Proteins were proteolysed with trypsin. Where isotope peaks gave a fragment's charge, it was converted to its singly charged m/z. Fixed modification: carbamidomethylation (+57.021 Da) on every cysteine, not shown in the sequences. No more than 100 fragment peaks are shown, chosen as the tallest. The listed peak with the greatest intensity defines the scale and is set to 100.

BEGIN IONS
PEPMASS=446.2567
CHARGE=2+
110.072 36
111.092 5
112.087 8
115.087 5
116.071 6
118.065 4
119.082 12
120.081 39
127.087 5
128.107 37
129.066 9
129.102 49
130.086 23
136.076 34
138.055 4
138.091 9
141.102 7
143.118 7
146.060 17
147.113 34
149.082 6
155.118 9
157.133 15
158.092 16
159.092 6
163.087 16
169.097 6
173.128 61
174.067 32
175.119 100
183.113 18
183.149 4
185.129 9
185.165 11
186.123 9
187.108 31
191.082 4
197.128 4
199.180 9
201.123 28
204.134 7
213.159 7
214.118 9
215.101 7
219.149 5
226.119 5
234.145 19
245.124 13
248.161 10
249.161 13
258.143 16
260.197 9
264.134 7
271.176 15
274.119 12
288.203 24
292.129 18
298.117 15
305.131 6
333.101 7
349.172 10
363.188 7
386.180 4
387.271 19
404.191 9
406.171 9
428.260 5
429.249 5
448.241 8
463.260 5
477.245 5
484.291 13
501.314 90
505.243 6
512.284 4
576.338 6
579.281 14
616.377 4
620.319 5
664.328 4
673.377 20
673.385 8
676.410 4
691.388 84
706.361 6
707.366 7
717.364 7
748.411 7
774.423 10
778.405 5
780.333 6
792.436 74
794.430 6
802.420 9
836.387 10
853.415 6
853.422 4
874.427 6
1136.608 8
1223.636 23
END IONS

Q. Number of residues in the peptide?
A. It contains 7 residues.

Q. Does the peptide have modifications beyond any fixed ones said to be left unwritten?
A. Yes, it is modified: oxidation to kynurenine on W3.

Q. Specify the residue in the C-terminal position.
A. Arginine [R].

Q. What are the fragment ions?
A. 175.119 -> y1, 288.203 -> y2, 387.271 -> y3, 501.314 -> y4, 691.388 -> y5, 792.436 -> y6, 201.123 -> b2, 505.243 -> b4, 158.092 -> y1-NH3, 271.176 -> y2-NH3, 484.291 -> y4-NH3, 774.423 -> y6-H2O, 183.113 -> b2-H2O, 173.128 -> a2, 477.245 -> a4, 404.191 -> int(W(kyn)NV), 406.171 -> int(TW(kyn)N), 112.087 -> Imm-R-NH3, 159.092 -> Imm-W

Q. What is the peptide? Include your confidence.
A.
- VTW(kyn)NVIR | 90%

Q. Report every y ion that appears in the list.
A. y1, y2, y3, y4, y5 and y6.